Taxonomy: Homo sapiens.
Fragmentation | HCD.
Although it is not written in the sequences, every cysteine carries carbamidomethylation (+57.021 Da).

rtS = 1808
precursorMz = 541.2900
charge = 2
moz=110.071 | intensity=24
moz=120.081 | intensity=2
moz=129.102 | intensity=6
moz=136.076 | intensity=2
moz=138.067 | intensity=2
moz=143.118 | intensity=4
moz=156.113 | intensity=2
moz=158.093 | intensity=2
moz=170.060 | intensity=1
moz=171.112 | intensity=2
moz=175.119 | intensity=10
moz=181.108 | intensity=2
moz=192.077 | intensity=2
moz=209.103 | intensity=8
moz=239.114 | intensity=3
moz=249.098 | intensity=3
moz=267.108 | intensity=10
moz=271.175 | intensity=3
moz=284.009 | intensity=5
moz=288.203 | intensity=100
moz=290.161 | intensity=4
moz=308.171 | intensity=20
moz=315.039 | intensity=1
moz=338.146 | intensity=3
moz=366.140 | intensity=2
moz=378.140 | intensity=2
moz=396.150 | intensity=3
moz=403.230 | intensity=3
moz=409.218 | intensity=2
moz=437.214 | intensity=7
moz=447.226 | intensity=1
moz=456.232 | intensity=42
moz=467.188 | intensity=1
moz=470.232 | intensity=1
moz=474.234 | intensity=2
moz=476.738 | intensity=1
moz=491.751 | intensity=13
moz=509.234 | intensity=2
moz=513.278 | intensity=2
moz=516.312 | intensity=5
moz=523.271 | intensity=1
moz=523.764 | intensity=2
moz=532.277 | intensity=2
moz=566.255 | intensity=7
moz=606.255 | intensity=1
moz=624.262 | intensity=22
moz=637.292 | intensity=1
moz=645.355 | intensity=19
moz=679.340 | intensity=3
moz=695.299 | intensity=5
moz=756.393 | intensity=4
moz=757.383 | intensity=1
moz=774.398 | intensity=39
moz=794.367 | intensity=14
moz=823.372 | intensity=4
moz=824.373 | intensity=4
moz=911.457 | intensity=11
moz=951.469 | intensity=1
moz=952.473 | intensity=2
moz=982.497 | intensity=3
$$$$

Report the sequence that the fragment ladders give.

The precursor, m/z 541.2900 with charge state 2+, has neutral mass 1080.565 Da.

y ions: C-terminus first, starting mass water plus a proton (19.018):
y1 175.119: +156.101 = R
y2 288.203: +113.084 = L/I
y3 403.230: +115.027 = D
y4 516.312: +113.082 = L/I
y5 645.355: +129.043 = E
y6 774.398: +129.043 = E
y7 911.457: +137.059 = H
y8 982.497: +71.040 = A
Step from the final y ion to the whole peptide (MH+): 99.08 = V

b ions in order from the N-terminus, measured from a proton (1.007):
b2 171.112: +170.105 = tentatively A + V, or G + L/I, order unknown
b3 308.171: +137.059 = H
b4 437.214: +129.043 = E
b5 566.255: +129.041 = E
b6 679.340: +113.085 = L/I
b7 794.367: +115.027 = D
Delta (MH+ - H2O - last b): 269.20 = tentatively L/I + R, order unknown

Peptide: VAHEEIDLR | calculated mass: 1080.556 Da. The ladders do not distinguish L from I.

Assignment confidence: fairly high, 90%
Ion assignments:
110.071: H immonium
143.118: a2
158.093: y1-NH3
171.112: b2
175.119: y1
181.108: int AH-CO
209.103: int AH
239.114: int HE-CO
249.098: int HE-H2O
267.108: int HE
271.175: y2-NH3
288.203: y2
290.161: b3-H2O
308.171: b3
338.146: int AHE
378.140: int HEE-H2O
396.150: int HEE
403.230: y3
409.218: a4
437.214: b4
447.226: y7-H2O++
456.232: y7++
467.188: int AHEE
491.751: y8++
509.234: int HEEI
516.312: y4
532.277: precursor-H2O++
566.255: b5
645.355: y5
679.340: b6
756.393: y6-H2O
774.398: y6
794.367: b7
911.457: y7
982.497: y8